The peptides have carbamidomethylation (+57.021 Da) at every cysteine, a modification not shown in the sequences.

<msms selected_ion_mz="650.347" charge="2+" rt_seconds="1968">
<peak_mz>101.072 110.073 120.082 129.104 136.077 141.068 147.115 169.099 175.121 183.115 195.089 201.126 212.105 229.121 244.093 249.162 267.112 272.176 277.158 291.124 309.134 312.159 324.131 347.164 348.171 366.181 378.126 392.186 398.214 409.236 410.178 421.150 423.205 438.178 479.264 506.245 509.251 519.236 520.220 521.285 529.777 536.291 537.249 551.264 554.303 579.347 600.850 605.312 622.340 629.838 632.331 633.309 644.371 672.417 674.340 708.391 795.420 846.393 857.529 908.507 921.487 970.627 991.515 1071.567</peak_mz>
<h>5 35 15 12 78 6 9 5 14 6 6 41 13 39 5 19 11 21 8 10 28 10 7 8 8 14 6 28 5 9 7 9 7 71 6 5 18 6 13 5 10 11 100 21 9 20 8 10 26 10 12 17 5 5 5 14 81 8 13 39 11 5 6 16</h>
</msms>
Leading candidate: DLYISEGLHPR - high, 99%
Molecular formula: C58H90N16O18; Calculated monoisotopic mass: 1298.6619 Da; Explained intensity: 44%; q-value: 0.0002; Neutral mass: 1298.679 Da; Residues whose order the peaks leave open: D1-L2, G7-L8
Ions assigned:
mz,ion
110.073,immonium H
136.077,immonium Y
175.121,y1+
201.126,a2+
229.121,b2+
249.162,int(LY-CO)
272.176,y2+
277.158,int(LY)
392.186,b3+
398.214,y7++
409.236,y3+
536.291,y9++
579.347,y5+
708.391,y6+
795.420,y7+
908.507,y8+
1071.567,y9+

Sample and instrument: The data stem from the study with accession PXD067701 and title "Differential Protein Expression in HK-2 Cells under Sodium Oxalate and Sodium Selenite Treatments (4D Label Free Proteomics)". Species of origin: Homo sapiens. Sample details: strain: HK-2; material: cells. Protein cleavage by trypsin. Acquisition: HCD on Q Exactive.